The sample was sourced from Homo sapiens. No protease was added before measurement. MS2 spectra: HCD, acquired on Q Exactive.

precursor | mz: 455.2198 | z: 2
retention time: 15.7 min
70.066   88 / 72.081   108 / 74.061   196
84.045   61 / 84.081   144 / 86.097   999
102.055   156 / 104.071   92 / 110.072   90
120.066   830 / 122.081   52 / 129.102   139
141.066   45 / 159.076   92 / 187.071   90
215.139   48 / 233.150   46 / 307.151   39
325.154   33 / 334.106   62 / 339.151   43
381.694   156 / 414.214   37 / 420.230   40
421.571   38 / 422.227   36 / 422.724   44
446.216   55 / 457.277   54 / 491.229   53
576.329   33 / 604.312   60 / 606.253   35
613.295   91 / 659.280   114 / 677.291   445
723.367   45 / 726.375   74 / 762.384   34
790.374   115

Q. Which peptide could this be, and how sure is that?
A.
* GEM[Oxidation]KGSAIT (99%)

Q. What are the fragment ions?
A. 120.07 -> y1; 233.15 -> y2; 576.33 -> y6; 723.37 -> y7; 187.07 -> b2; 334.11 -> b3; 606.25 -> b6; 677.29 -> b7; 339.15 -> b7^2+; 790.37 -> b8; 102.06 -> y1-18; 215.14 -> y2-18; 613.30 -> b7-64; 659.28 -> b7-18; 726.38 -> b8-64; 159.08 -> a2; 762.38 -> a8; 446.22 -> precursor-18^2+; 74.06 -> T immonium; 84.05 -> E-18 immonium; 84.08 -> K-17 immonium; 86.10 -> L/I immonium